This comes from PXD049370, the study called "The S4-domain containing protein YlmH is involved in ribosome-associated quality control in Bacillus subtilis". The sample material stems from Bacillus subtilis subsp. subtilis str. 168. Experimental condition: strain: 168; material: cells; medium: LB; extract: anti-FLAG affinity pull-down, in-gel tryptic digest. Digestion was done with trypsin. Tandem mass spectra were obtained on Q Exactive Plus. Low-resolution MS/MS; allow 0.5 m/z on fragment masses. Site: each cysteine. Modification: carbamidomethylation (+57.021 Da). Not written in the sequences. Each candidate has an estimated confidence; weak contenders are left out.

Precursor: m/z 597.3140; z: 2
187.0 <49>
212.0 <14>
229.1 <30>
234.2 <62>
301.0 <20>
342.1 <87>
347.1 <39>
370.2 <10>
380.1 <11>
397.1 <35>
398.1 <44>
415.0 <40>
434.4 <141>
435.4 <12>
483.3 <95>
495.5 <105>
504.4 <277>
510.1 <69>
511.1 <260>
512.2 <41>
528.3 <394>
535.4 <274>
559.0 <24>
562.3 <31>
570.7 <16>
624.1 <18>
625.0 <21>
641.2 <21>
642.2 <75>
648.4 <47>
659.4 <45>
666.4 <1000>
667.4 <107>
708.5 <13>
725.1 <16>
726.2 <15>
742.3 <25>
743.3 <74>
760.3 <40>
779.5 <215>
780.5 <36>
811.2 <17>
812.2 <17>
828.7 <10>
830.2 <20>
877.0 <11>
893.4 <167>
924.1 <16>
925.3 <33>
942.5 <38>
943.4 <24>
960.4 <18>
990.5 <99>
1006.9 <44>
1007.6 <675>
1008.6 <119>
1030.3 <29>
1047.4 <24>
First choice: SVNNIMTSLSK
ID confidence: 99%
Other contenders: n/a
Molecular formula: C49H88N14O18S | Theoretical neutral mass: 1192.6122 Da | Bond coverage: 8 of 10 | Source protein: ICEBs1 integrase (int, P96629) | Precursor neutral mass: 1192.613 Da
Fragment assignments:
m/z 187.0: b2
m/z 234.2: y2
m/z 347.1: y3
m/z 397.1: b4-H2O
m/z 398.1: b4-NH3
m/z 434.4: y4
m/z 435.4: y4 13C
m/z 495.5: y9-H2O²⁺
m/z 504.4: y9²⁺
m/z 511.1: b5-NH3
m/z 512.2: b5-NH3 13C
m/z 528.3: b5
m/z 535.4: y5
m/z 642.2: b6-NH3
m/z 648.4: y6-H2O
m/z 659.4: b6
m/z 666.4: y6
m/z 667.4: y6 13C
m/z 760.3: b7
m/z 779.5: y7
m/z 780.5: y7 13C
m/z 893.4: y8
m/z 942.5: b9-H2O
m/z 943.4: b9-H2O 13C
m/z 990.5: y9-NH3
m/z 1007.6: y9
m/z 1008.6: y9 13C